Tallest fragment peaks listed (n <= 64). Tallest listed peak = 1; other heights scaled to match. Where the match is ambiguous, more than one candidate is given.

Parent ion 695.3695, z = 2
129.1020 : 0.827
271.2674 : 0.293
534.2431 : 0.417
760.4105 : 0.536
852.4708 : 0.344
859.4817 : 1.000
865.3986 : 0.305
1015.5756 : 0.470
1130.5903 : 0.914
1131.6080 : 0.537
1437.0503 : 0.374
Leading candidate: MKDGVVLINC(+71.04)AR
Estimated probability: 35%
Not ruled out: anything else, probability 65%
Measured neutral mass: 1388.724 Da
Annotated peaks: 534.2431 [y4], 760.4105 [y6], 859.4817 [y7], 1015.5756 [y9], 1130.5903 [y10]

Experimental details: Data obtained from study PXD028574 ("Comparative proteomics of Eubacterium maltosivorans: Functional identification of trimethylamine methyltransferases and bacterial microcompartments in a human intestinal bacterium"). The sample derives from Eubacterium maltosivorans. Sample details: material: cells; medium: basal medium with 2.5 g/L peptone and 2.5 g/L yeast extract; time: late exponential phase. Cleaved with trypsin. Spectra from Orbitrap Exploris 480, fragmentation method HCD.